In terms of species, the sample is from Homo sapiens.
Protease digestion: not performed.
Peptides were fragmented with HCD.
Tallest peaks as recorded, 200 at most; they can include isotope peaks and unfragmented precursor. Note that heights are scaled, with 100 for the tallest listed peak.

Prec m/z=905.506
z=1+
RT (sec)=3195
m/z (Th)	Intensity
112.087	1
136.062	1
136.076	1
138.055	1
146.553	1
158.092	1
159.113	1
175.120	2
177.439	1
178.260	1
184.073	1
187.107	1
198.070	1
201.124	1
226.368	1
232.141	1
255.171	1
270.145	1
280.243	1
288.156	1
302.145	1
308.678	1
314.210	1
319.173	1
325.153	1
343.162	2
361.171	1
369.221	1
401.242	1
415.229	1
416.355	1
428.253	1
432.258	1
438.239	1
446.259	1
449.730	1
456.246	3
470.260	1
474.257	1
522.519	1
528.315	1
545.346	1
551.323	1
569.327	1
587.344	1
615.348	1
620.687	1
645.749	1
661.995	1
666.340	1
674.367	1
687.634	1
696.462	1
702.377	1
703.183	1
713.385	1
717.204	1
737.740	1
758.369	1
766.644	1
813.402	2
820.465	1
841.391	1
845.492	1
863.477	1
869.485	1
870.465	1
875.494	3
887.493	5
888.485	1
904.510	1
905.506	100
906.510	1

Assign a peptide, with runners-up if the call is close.
1) SVSSLISGR (0.99)

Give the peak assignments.
Imm-R-NH3 = 112.09, a(2)+ = 159.11, y(1)+ = 175.12, b(2)+ = 187.11, internal-SL = 201.12, y(2)+ = 232.14, internal-SSL-H2O = 270.15, internal-SSL = 288.16, internal-SLI = 314.21, y(3)+ = 319.17, b(4)-H2O+ = 343.16, b(4)+ = 361.17, internal-SSLI = 401.24, y(4)-NH3+ = 415.23, y(4)+ = 432.26, a(5)+ = 446.26, b(5)-H2O+ = 456.25, b(5)+ = 474.26, y(5)-NH3+ = 528.32, y(5)+ = 545.35, b(6)-H2O+ = 569.33, b(6)+ = 587.34, y(6)-NH3+ = 615.35, b(7)+ = 674.37, y(7)-NH3+ = 702.38, b(8)-H2O+ = 713.39, parent-H2O+ = 887.49, parent-NH3+ = 888.49, parent+ = 905.51, parent+ 13C = 906.51

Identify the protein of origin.
Leucine zipper putative tumor suppressor 2 (LZTS2, Q9BRK4), residues 28 to 36.

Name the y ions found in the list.
y1, y2, y3, y4 and y5.

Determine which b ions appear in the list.
b2, b4, b5, b6 and b7.

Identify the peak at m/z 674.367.
The signal at m/z 674.367 is annotated b(7)+: the first 7 residues (SVSSLIS), charge 1+.